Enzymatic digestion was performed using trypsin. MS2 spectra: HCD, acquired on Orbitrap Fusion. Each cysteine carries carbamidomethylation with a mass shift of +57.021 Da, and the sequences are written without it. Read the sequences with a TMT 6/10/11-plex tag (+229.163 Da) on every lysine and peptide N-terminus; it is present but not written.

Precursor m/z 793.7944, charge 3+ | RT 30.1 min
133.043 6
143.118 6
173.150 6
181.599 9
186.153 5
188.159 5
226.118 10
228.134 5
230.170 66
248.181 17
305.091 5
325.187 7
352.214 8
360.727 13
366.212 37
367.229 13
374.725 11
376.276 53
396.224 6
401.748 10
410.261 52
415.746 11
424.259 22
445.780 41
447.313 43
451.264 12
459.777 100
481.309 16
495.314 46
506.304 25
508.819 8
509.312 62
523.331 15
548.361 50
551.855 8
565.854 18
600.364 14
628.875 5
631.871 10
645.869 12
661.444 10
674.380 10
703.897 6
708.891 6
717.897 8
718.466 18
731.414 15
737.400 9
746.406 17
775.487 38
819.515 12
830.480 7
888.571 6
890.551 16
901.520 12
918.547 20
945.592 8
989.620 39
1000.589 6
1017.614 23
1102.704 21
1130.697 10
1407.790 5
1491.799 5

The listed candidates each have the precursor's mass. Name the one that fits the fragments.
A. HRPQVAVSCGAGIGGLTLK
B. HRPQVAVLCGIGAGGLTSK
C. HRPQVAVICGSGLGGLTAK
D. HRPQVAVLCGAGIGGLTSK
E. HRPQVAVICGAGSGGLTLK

C (HRPQVAVICGSGLGGLTAK). Matched b and y ions stand at 10 for A, 14 for B, 24 for C, 14 for D and 14 for E.

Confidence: high, 99%
Identified fragments:
imm(C(cam)): 133.043
internal PQ: 226.118
internal QV: 228.134
cleaved tag: 230.170
internal CGS: 305.091
internal PQV: 325.187
b4-NH3 2+: 366.212
b1: 367.229
b4 2+: 374.725
y1: 376.276
internal PQVA: 396.224
b5-NH3 2+: 415.746
b5 2+: 424.259
y2: 447.313
b6-NH3 2+: 451.264
b6 2+: 459.777
b2-NH3: 506.304
b7 2+: 509.312
b2: 523.331
y3: 548.361
b8 2+: 565.854
b9 2+: 645.869
y4: 661.444
b10 2+: 674.380
b11-H2O 2+: 708.891
b11 2+: 717.897
y5: 718.466
y13 2+: 731.414
b12-H2O 2+: 737.400
b12 2+: 746.406
y6: 775.487
b5-NH3: 830.480
y7: 888.571
a6: 890.551
b6-NH3: 901.520
b6: 918.547
y8: 945.592
a7: 989.620
b7-NH3: 1000.589
b7: 1017.614
a8: 1102.704
b8: 1130.697
b12: 1491.799